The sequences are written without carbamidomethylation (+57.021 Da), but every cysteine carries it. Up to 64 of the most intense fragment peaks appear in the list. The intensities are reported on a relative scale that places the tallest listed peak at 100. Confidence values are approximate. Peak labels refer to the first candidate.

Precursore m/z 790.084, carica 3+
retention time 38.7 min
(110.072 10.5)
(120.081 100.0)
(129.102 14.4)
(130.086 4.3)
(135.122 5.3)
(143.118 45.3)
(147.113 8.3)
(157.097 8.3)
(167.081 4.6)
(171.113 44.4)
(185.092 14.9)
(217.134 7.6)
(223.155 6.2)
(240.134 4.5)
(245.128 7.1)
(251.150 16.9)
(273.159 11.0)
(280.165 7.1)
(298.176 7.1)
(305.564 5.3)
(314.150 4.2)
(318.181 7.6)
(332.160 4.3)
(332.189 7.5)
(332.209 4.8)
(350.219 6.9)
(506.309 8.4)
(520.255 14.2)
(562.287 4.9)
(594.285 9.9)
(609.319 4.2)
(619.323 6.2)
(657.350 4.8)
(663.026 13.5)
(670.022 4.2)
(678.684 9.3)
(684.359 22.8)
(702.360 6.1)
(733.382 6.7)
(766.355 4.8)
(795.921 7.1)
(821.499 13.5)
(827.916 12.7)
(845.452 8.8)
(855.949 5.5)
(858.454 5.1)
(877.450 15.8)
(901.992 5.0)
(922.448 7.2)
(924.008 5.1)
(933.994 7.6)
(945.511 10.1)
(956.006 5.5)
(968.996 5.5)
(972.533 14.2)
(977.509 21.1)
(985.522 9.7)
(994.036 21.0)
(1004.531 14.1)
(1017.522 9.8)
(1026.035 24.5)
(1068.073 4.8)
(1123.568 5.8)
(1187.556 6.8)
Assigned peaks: 147.113 = y1 +K, 332.189 = y3 +GQ, 520.255 = y5 +GM, 619.323 = y6 +V, 766.355 = y7 +M(+15.99), 922.448 = y9 +GV, 1187.556 = y11 +HQ, 594.285 = y11^2+, 827.916 = y15^2+, 877.450 = y16^2+ +V, 933.994 = y17^2+ +I, 977.509 = y18^2+ +S, 1026.035 = y19^2+ +P, 684.359 = y19^3+, 733.382 = y20^3+ +F, 171.113 = b2 +AV, 318.181 = b3 +F, 129.102 = y1-H2O, 130.086 = y1-NH3, 702.360 = y7-CH4SO, 858.454 = y9-CH4SO, 1123.568 = y11-CH4SO, 562.287 = y11-CH4SO^2+, 795.921 = y15-CH4SO^2+, 845.452 = y16-CH4SO^2+, 901.992 = y17-CH4SO^2+, 945.511 = y18-CH4SO^2+, 968.996 = y18-NH3^2+, 994.036 = y19-CH4SO^2+, 1017.522 = y19-NH3^2+, 143.118 = a2, 157.097 = VG internal, 167.081 = PS-H2O internal, 185.092 = PS internal, 217.134 = FP-CO internal, 245.128 = FP internal, 280.165 = PSI-H2O internal, 298.176 = PSI internal, 314.150 = FPS-H2O internal, 332.160 = FPS internal, 110.072 = imm. H, 120.081 = imm. F
Match: AVFPSIVGR(+0.98)PRHQGVM(+15.99)VGMGQK
Posterior probability: 0.55
Next best: AVFPSIVGRPR(+0.98)HQGVM(+15.99)VGMGQK, probability 0.35
The peaks do not settle the modification site.

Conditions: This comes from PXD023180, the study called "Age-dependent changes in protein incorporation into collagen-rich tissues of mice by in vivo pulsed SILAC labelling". The sample under study is from Mus musculus. Proteolysis was carried out with trypsin. Dissociation method: HCD.